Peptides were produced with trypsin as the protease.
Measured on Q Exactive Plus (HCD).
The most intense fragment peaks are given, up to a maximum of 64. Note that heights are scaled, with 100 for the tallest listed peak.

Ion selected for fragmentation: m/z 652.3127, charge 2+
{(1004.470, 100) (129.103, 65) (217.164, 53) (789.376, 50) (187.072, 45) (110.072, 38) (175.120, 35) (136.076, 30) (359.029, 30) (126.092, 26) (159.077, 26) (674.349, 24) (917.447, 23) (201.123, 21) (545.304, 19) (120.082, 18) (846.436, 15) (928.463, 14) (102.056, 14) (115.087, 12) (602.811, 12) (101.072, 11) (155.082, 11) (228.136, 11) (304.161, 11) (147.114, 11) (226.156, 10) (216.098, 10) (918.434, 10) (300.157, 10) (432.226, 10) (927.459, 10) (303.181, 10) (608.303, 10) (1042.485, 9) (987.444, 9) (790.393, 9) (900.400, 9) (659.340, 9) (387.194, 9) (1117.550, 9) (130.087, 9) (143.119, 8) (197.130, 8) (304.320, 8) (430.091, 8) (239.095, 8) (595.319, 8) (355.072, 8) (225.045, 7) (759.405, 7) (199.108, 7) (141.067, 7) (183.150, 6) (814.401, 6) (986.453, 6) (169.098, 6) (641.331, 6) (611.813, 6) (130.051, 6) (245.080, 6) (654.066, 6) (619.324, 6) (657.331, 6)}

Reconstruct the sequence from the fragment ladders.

Precursor neutral mass is 1302.611 Da (m/z 652.3127, charge state 2+).

y series, read from the C-terminus, beginning at water plus a proton (19.018):
y1 175.120: +156.102 = R
y2 304.161: +129.041 = E
y3 432.226: +128.065 = Q
y4 545.304: +113.078 = L/I
y5 674.349: +129.045 = E
y6 789.376: +115.027 = D
y7 917.447: +128.071 = Q
y8 1004.470: +87.023 = S
y9 1117.550: +113.080 = L/I
MH+ minus the last y ion: 186.07 = possibly W, or A + D, or E + G (order not shown)

b series, read from the N-terminus, starting from a proton (1.007):
b(n) 187.072: +186.065 = possibly W, or A + D, or E + G (order not shown)
b(n) 300.157: +113.085 = L/I
b(n) 387.194: +87.037 = S

From these steps alone: <gap 186.065>LSQDELQER. L = Leu or Ile.

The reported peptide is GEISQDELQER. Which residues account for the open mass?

GE weighs 186.064, for the gap of 186.065.
Whole peptide: calculated 1302.605 Da, measured 1302.611.

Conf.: confident, 99%
Matched peaks:
y8: 1004.470
y6: 789.376
b2: 187.072
y1: 175.120
a2: 159.077
y5: 674.349
y7: 917.447
y4: 545.304
imm E: 102.056
imm Q: 101.072
y2: 304.161
b3: 300.157
y3: 432.226
y8-NH3: 987.444
y6 iso1: 790.393
y7-NH3: 900.400
b4: 387.194
y9: 1117.550
y8-H2O: 986.453
y5-NH3: 657.331